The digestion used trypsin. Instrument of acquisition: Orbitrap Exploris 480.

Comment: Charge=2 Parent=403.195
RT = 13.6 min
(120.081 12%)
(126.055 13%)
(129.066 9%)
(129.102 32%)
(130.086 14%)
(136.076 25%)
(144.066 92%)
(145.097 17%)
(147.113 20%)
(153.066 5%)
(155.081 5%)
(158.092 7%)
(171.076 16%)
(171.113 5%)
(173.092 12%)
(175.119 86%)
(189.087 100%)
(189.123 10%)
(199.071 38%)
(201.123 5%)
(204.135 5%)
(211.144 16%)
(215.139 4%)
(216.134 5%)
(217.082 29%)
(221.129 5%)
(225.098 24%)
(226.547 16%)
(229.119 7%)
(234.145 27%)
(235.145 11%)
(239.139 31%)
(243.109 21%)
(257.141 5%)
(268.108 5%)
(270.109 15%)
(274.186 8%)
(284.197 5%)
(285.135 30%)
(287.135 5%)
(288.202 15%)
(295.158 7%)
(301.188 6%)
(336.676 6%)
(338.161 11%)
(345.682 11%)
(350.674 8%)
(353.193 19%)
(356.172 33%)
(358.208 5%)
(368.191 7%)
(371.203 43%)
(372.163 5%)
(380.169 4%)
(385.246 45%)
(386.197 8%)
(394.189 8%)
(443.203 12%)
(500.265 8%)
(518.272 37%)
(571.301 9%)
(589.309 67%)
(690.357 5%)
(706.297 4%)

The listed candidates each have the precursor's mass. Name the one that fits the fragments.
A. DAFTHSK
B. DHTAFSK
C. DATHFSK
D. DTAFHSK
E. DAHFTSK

Answer: D
b and y ions matched to peaks: 5 for A, 4 for B, 5 for C, 9 for D and 4 for E.

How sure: 99%
Assigned peaks: 120.081 Imm-F, 129.102 y1-H2O+, 130.086 y1-NH3+, 145.097 int. TA-CO, 147.113 y1+, 155.081 int. TA-H2O, 173.092 int. TA, 189.087 a2+, 199.071 b2-H2O+, 216.134 y2-H2O+, 217.082 b2+, 225.098 int. HS, 234.145 y2+, 257.141 int. FH-CO, 270.109 b3-H2O+, 285.135 int. FH, 295.158 y5++, 336.676 y6-H2O++, 345.682 y6++, 353.193 y3-H2O+, 356.172 int. AFH, 371.203 y3+, 394.189 precursor-H2O++, 443.203 int. AFHS, 500.265 y4-H2O+, 518.272 y4+, 571.301 y5-H2O+, 589.309 y5+, 690.357 y6+